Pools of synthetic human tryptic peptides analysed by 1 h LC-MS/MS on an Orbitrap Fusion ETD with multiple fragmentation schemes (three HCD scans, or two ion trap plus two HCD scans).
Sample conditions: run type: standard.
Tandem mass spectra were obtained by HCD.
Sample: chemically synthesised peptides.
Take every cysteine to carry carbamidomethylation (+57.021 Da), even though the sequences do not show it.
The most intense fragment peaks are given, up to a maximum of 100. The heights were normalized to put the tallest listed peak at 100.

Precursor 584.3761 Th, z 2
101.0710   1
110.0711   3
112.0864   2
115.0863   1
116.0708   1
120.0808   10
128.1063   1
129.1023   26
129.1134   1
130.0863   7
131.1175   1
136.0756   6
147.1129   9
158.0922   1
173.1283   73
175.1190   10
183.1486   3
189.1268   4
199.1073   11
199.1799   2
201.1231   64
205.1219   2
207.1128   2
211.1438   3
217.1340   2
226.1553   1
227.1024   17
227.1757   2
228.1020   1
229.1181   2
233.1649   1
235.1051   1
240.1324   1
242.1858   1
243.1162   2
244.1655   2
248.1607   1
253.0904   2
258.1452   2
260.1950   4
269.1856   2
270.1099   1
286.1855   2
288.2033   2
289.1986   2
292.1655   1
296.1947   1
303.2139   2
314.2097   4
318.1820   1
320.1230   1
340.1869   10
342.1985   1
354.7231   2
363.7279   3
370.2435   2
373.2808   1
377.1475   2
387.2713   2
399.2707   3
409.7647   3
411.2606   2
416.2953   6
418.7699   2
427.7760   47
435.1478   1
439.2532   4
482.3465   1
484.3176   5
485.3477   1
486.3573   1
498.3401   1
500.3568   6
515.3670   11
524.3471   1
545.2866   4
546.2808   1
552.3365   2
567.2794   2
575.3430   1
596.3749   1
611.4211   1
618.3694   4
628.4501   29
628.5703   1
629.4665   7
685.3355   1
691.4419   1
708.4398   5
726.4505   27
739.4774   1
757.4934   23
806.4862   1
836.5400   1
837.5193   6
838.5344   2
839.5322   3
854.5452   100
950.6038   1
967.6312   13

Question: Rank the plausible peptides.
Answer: SILPELVLRK
Conf.: confident, 99%

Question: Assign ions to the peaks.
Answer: y1 = 147.1129; y2 = 303.2139; y3 = 416.2953; y4 = 515.3670; y5 = 628.4501; y6 = 757.4934; y7 = 854.5452; y7++ = 427.7760; y8 = 967.6312; y8++ = 484.3176; b2 = 201.1231; b3 = 314.2097; b4 = 411.2606; y1-H2O = 129.1023; y1-NH3 = 130.0863; y2-NH3 = 286.1855; y3-NH3 = 399.2707; y4-NH3 = 498.3401; y5-NH3 = 611.4211; y6-H2O = 739.4774; y6-H2O++ = 370.2435; y7-H2O = 836.5400; y7-NH3 = 837.5193; y7-H2O++ = 418.7699; y8-NH3 = 950.6038; b3-H2O = 296.1947; a2 = 173.1283; internal-LP-CO = 183.1486; internal-PE-CO = 199.1073; internal-IL-CO = 199.1799; internal-LP = 211.1438; internal-PE = 227.1024; internal-IL = 227.1757; internal-LPE = 340.1869; internal-PELV = 439.2532; internal-LVLR = 482.3465; internal-PELVL = 552.3365; internal-PELVLR = 708.4398; immonium R-NH3 = 112.0864; immonium R = 129.1134